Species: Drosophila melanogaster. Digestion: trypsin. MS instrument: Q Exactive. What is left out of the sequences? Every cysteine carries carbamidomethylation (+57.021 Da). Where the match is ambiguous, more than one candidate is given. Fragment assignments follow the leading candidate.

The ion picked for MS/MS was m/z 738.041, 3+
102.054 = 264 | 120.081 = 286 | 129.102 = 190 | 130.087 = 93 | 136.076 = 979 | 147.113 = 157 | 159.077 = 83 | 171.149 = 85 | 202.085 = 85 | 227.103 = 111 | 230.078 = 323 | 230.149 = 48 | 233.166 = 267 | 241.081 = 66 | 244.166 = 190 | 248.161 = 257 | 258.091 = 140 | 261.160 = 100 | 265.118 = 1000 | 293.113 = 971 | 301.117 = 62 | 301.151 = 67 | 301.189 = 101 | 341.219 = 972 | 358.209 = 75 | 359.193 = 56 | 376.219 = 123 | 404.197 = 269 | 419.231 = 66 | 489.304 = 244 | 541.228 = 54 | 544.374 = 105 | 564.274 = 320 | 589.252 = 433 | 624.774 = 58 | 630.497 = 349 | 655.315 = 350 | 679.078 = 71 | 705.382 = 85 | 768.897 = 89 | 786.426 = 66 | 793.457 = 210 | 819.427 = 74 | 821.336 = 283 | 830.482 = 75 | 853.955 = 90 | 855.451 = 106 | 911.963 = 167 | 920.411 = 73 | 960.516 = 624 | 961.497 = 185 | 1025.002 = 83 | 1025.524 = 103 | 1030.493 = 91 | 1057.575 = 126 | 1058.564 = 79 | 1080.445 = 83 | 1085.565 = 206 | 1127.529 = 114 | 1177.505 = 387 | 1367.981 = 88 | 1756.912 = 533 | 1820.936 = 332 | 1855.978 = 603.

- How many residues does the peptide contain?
  20 amino acid residues.

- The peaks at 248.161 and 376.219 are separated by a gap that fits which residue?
  gap=128.058; residue=glutamine (Q); residue mass=128.059

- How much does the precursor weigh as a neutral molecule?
  With 1.00728 as the proton mass, (m/z − 1.00728) × 3 = 2211.101 Da.

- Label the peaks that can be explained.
  265.118 (a_2), 136.076 (imm. Y), 293.113 (b_2), 960.516 (y_18²⁺), 1820.936 (y_17), 564.274 (y_10²⁺), 102.054 (imm. E), 248.161 (y_2), 489.304 (y_4), 1085.565 (b_10), 129.102 (y_1-H2O), 147.113 (y_1), 1057.575 (a_10), 376.219 (y_3), 130.087 (y_1-NH3), 1030.493 (y_9), 853.955 (y_16²⁺), 768.897 (y_14²⁺), 1025.002 (b_19-NH3²⁺), 358.209 (y_3-H2O), 359.193 (y_3-NH3), 230.149 (y_2-H2O)

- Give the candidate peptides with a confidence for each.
    YEVNAVRPGVPSYSM[Oxidation]GLQTK: 0.99

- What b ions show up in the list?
  b2 and b10.

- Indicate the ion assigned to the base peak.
  It is a_2 at m/z 265.118: the first 2 residues (YE), charge 1+, minus CO.

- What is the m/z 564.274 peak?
  That peak, m/z 564.274, is y_10²⁺: the last 10 residues (PSYSMGLQTK), charge 2+.